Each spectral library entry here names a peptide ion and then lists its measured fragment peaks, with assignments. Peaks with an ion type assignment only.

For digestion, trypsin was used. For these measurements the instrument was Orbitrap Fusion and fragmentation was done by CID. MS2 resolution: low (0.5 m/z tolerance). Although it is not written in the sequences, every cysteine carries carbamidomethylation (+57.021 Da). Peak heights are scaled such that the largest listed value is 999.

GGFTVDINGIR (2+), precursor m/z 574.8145
175.2,32 <y1>;
262.1,48 <b3>;
288.3,33 <y2>;
345.2,252 <y3 or b4-H2O>;
363.2,197 <b4>;
364.2,40 <b4 M+1>;
434.2,67 <a5>;
444.3,521 <y8^2+ or b5-H2O>;
459.3,286 <y4>;
460.3,70 <y4 M+1>;
462.3,347 <b5>;
463.3,56 <b5 M+1>;
517.9,123 <y9^2+>;
555.3,42 <y5-NH3>;
559.4,100 <b6-H2O>;
560.3,23 <b6-H2O M+1>;
566.0,879 <prec-H2O^2+>;
672.4,67 <b7-H2O>;
673.3,18 <b7-H2O M+1>;
687.4,999 <y6>;
688.4,305 <y6 M+1>;
690.4,123 <b7>;
691.3,47 <b7 M+1>;
786.5,436 <y7>;
787.4,157 <y7 M+1>;
804.4,53 <b8>;
805.5,24 <b8 M+1>;
844.4,15 <b9-NH3>;
861.5,22 <b9>;
887.5,218 <y8>;
888.6,79 <y8 M+1>;
957.5,26 <b10-NH3>;
974.5,57 <b10>
How sure: 0.99

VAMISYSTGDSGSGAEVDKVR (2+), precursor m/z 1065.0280
732.9,149 <y15^2+>;
814.4,189 <y16^2+>;
858.4,361 <y17^2+>;
873.6,137 <y8>;
910.5,109 <b9>;
1000.3,123 <y10-NH3>;
1007.3,145 <b10-H2O>;
1017.4,280 <y10>;
1104.4,436 <y11>;
1105.5,141 <y11 M+1>;
1112.6,133 <b11>;
1219.3,124 <y12>;
1276.5,362 <y13>;
1377.5,499 <y14>;
1464.9,999 <y15>;
1810.7,130 <y18-NH3>
How sure: 0.99

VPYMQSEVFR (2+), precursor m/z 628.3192
322.2,39 <y2>;
360.2,46 <b3>;
421.3,61 <y3>;
463.3,26 <a4>;
491.3,39 <b4>;
530.4,73 <y8^2+>;
550.3,54 <y4>;
551.4,13 <y4 M+1>;
570.0,45 <y9-H2O^2+>;
578.8,999 <y9^2+>;
637.4,168 <y5>;
638.4,38 <y5 M+1>;
747.4,30 <y6-H2O>;
765.4,243 <y6>;
766.5,97 <y6 M+1>;
835.4,26 <b7>;
896.5,210 <y7>;
897.5,87 <y7 M+1>;
1059.5,203 <y8>;
1060.5,104 <y8 M+1>;
1156.6,27 <y9>;
1157.6,15 <y9 M+1>
How sure: 0.99

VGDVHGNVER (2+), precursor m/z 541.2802
175.3,62 <y1>;
272.1,276 <b3>;
304.3,35 <y2>;
343.3,232 <a4>;
356.3,385 <y6^2+>;
371.1,63 <b4>;
405.8,552 <y7^2+>;
463.3,397 <y8^2+>;
480.3,154 <a5>;
492.0,378 <y9^2+>;
508.3,473 <b5>;
509.2,131 <b5 M+1>;
517.3,76 <y4>;
532.2,368 <prec-H2O^2+>;
565.3,56 <b6>;
574.3,999 <y5>;
575.3,278 <y5 M+1>;
679.4,30 <b7>;
711.4,766 <y6>;
712.3,255 <y6 M+1>;
778.3,37 <b8>;
907.4,130 <b9>;
908.3,37 <b9 M+1>;
925.4,33 <y8>
How sure: 0.99